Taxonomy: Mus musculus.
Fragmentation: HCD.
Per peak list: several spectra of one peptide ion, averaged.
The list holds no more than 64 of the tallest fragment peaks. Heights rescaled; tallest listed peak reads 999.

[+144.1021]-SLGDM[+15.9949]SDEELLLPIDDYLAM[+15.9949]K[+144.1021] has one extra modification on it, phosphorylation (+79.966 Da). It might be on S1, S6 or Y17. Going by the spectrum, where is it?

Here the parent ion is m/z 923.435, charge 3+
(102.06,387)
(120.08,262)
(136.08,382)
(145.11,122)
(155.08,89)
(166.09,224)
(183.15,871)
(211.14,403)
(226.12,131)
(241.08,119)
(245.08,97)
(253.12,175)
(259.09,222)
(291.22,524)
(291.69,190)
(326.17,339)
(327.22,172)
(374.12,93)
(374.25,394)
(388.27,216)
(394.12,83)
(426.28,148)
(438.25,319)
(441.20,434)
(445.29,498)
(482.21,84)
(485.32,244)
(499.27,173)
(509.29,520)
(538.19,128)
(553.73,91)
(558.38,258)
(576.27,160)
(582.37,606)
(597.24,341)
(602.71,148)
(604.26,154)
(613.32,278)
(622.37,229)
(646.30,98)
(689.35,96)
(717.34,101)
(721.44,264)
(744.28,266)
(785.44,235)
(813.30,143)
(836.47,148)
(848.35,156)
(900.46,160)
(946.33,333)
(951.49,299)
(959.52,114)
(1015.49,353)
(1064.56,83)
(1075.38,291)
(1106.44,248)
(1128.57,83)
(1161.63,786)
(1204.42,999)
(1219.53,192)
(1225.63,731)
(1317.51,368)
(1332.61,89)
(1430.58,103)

The modification lies on S1, hence [+144.1021]-S[+79.9663]LGDM[+15.9949]SDEELLLPIDDYLAM[+15.9949]K[+144.1021]. It is S1, and not S6, that fits b3+ at 482.21, b4+ at 597.24 and b5+ at 744.28. S1 fits b9+ at 1204.42, y9+ at 1225.63 and b10+ at 1317.51; the alternative, Y17, fails to.

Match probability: 0.99
Identified fragments: 102.06 -> immonium E, 136.08 -> immonium Y, 145.11 -> whole tag, 183.15 -> int LP-CO, 211.14 -> int LP, 241.08 -> int EE-H2O, 245.08 -> int DE, 259.09 -> int EE, 291.22 -> y1+, 326.17 -> int PID, 327.22 -> b2-H3PO4+, 374.12 -> int DEE, 374.25 -> y2-CH4SO+, 394.12 -> int DDY, 438.25 -> y2+, 441.20 -> int PIDD, 445.29 -> y3-CH4SO+, 482.21 -> b3+, 499.27 -> b4-H3PO4+, 509.29 -> y3+, 558.38 -> y4-CH4SO+, 597.24 -> b4+, 604.26 -> int PIDDY, 613.32 -> y9++, 622.37 -> y4+, 646.30 -> b5-H3PO4+, 717.34 -> int PIDDYL, 721.44 -> y5-CH4SO+, 744.28 -> b5+, 785.44 -> y5+, 813.30 -> b6-H2O+, 836.47 -> y6-CH4SO+, 848.35 -> b7-H3PO4+, 900.46 -> y6+, 946.33 -> b7+, 951.49 -> y7-CH4SO+, 1015.49 -> y7+, 1064.56 -> y8-CH4SO+, 1075.38 -> b8+, 1106.44 -> b9-H3PO4+, 1128.57 -> y8+, 1161.63 -> y9-CH4SO+, 1204.42 -> b9+, 1219.53 -> b10-H3PO4+, 1225.63 -> y9+, 1317.51 -> b10+, 1332.61 -> b11-H3PO4+, 1430.58 -> b11+